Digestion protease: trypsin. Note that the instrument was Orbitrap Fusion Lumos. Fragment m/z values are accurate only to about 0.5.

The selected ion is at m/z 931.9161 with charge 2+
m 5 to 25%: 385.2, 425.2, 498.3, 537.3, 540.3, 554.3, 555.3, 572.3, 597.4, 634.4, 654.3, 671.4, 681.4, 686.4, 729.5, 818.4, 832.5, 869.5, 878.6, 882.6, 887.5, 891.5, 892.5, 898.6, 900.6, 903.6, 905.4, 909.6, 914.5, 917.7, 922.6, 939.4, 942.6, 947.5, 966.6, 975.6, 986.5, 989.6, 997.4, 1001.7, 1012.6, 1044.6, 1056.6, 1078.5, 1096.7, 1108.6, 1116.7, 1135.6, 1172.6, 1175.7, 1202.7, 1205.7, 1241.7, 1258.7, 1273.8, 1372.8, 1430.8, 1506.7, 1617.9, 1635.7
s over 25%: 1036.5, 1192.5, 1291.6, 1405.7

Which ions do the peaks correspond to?
y3 +YSR (425.2); y4 +D (540.3); y6 +YD (818.4); y7 +S (905.4); y8 +M (1036.5); y9 +V (1135.6); y10 +G (1192.5); y11 +V (1291.6); y12 +N (1405.7); y13 +T (1506.7); y14 +E (1635.7); y16^2 +AV (903.6); b6 (572.3); b7 +V (671.4); y7-18 (887.5); y11-18 (1273.8); y14-18 (1617.9); b6-18 (554.3); b6-17 (555.3); b7-17 (654.3)

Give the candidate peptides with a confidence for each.
1. GAVETNVGVMSYDDYSR [high]